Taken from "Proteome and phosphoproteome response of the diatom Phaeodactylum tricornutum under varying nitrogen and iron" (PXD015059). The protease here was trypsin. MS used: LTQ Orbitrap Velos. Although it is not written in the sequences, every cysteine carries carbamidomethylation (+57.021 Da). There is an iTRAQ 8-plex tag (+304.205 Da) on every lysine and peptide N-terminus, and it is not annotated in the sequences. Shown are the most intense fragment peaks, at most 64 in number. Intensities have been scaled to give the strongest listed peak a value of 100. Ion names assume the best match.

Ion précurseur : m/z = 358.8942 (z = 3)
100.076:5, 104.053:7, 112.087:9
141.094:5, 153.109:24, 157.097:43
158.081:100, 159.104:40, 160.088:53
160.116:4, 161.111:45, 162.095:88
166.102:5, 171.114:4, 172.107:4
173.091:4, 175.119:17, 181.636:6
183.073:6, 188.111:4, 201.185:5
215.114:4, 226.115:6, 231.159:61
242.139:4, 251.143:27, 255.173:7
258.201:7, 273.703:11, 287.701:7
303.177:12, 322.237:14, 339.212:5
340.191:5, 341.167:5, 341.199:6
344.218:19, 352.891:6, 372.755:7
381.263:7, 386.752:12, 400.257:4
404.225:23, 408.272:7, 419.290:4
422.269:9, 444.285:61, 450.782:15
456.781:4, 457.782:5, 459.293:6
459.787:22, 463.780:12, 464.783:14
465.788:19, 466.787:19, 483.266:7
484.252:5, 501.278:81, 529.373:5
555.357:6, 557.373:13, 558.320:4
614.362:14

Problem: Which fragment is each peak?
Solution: y1+ 175.119, y3+ 303.177, y4+ 404.225, y5+ 501.278, y5++ 251.143, y6+ 614.362, b1++ 231.159, b2++ 287.701, b4++ 386.752, b5++ 422.269, b6++ 450.782, y2-NH3+ 215.114, y5-H2O+ 483.266, y5-NH3+ 484.252, y5-H2O++ 242.139, b2-NH3+ 557.373, precursor-H2O+++ 352.891, imm. R-NH3 112.087

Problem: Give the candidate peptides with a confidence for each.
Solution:
#1 RIPTAGR: 99%